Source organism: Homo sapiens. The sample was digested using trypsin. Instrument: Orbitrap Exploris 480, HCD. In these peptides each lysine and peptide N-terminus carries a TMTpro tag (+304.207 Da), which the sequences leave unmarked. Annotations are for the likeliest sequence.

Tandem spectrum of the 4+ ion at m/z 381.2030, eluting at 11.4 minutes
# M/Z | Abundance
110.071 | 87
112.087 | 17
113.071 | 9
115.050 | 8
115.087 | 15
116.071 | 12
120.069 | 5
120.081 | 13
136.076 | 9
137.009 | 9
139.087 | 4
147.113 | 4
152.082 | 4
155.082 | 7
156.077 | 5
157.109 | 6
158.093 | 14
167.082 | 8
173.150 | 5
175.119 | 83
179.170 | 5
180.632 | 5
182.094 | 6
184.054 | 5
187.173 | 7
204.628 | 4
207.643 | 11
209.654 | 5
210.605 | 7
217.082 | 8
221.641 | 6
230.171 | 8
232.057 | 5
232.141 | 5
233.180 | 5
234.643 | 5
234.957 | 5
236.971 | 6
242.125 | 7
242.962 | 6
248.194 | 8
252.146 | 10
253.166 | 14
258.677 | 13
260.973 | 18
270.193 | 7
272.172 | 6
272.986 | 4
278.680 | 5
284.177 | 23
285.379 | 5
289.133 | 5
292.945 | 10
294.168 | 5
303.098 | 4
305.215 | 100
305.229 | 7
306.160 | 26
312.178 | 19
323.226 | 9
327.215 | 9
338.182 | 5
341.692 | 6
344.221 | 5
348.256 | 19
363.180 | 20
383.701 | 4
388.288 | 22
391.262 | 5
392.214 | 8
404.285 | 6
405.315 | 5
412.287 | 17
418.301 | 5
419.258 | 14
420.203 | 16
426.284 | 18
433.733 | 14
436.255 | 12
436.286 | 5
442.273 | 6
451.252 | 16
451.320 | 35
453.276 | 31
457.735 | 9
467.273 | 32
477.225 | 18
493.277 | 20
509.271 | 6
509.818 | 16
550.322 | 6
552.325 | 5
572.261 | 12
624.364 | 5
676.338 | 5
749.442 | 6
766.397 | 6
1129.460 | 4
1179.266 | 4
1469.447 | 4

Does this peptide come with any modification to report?
Yes. To report: oxidation on M4.

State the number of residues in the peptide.
Residue count: 10.

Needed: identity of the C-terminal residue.
It is arginine (R).

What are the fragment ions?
{"tag ion": 305.215, "imm. H": 110.071, "y(1)": 175.119, "y(4)++": 284.177, "b(2)": 493.277, "imm. R-NH3": 112.087, "y(3)-NH3": 451.252, "y(1)-NH3": 158.093, "b(1)": 436.255, "y(6)++": 392.214, "y(5)++": 341.692, "y(4)-NH3": 550.322, "y(1)-H2O": 157.109, "y(6)-NH3": 766.397, "y(3)++": 234.643, "y(6)-NH3++": 383.701}

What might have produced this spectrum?
MGVM(ox)TDVHRR [90%]; alternatively M(ox)GVMTDVHRR [5%]

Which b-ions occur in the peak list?
b1 and b2.